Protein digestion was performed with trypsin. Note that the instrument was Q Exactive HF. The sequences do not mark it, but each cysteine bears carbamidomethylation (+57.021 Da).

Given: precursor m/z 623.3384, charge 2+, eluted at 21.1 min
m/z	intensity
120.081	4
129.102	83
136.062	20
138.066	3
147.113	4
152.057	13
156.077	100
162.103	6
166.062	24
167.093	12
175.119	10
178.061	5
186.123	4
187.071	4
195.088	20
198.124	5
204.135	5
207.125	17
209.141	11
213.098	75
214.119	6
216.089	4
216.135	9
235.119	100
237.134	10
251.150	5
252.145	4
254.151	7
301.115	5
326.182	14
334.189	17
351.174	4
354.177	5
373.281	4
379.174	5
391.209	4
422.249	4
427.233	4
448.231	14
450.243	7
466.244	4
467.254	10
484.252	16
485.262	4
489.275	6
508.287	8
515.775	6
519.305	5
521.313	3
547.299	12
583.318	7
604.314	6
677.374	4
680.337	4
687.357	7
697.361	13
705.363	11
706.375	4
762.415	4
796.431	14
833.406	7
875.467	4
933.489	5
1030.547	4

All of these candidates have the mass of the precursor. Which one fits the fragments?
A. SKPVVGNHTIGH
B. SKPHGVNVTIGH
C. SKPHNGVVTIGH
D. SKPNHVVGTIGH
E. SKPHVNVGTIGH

Result: E, SKPHVNVGTIGH.

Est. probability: 0.99
What each peak is: y1-H2O = 138.066, y1 = 156.077, y2-H2O = 195.088, b2-H2O = 198.124, y2 = 213.098, b2 = 216.135, y3 = 326.182, internal PHV = 334.189, a4 = 422.249, y4 = 427.233, internal PHVN = 448.231, b4 = 450.243, y5-H2O = 466.244, y9++ = 467.254, y5 = 484.252, b10-H2O++ = 508.287, y10++ = 515.775, internal PHVNV = 547.299, y6 = 583.318, y7-NH3 = 680.337, y7 = 697.361, b7 = 762.415, y8 = 796.431, y9 = 933.489, y10 = 1030.547